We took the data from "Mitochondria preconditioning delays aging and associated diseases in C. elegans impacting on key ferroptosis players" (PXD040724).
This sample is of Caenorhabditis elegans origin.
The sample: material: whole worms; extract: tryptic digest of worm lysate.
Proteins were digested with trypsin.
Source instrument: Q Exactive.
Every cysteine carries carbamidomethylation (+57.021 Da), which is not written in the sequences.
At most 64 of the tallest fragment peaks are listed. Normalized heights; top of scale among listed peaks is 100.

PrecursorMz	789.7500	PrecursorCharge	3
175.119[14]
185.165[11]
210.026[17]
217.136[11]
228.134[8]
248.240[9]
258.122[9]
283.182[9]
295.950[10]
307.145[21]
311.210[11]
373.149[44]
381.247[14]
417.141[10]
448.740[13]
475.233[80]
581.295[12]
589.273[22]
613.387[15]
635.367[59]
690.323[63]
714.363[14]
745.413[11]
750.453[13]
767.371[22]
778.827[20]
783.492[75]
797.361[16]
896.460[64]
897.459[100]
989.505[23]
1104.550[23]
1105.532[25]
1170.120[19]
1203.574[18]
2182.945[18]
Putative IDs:
* AWDLNIAPGILVDSIVTNPACK (90%)
Mods: only the fixed ones; Formula: C106H171N27O32S; Calculated monoisotopic mass: 2366.2304 Da; Intensity explained: 35%; Bond coverage: 8 of 21; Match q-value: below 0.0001; Protein match: Argonaute protein wago-4 (wago-4, O62275); Organism: Caenorhabditis elegans; Neutral mass: 2366.228 Da; Residues the ladder does not order: A1-W2, L4-V12, S14-V16, P19-A20, C21-K22
Peaks accounted for: 258.122 -> b2, 307.145 -> y2, 373.149 -> b3, 381.247 -> internal PGIL, 475.233 -> y4, 589.273 -> y5, 690.323 -> y6, 767.371 -> b7-NH3, 989.505 -> y9, 1104.550 -> y10